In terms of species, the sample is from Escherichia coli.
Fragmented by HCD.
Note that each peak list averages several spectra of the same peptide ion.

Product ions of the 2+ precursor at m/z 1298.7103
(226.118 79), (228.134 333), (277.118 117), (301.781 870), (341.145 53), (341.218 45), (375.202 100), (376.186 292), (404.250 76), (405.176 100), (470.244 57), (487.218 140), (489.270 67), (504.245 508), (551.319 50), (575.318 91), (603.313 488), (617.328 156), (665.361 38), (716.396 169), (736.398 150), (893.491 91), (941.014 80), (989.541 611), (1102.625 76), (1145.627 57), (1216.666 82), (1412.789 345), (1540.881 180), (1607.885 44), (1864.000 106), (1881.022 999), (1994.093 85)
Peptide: VQFEVIPQDKPVNLPGVGQFSGLK [high, 99%]
PTMs: none
Monoisotopic mass: 2595.4061 Da
Backbone bonds with an ion: 13 of 23
From protein: Acetaldehyde dehydrogenase (mhpF, P77580)
Protein's organism: Escherichia coli
Ion assignments:
int PQ 226.12
b2 228.13
int FE 277.12
int PQD 341.15
b3 375.20
int FEV 376.19
y4 404.25
int QFE 405.18
b4-NH3 487.22
int FEVI 489.27
b4 504.25
y5 551.32
a5 575.32
b5 603.31
int PQDKPV 665.36
b6 716.40
y7 736.40
y18^2 941.01
y10 989.54
y11 1102.63
y12 1216.67
y14 1412.79
y15 1540.88
b14 1607.89
y18-NH3 1864.00
y18 1881.02
y19 1994.09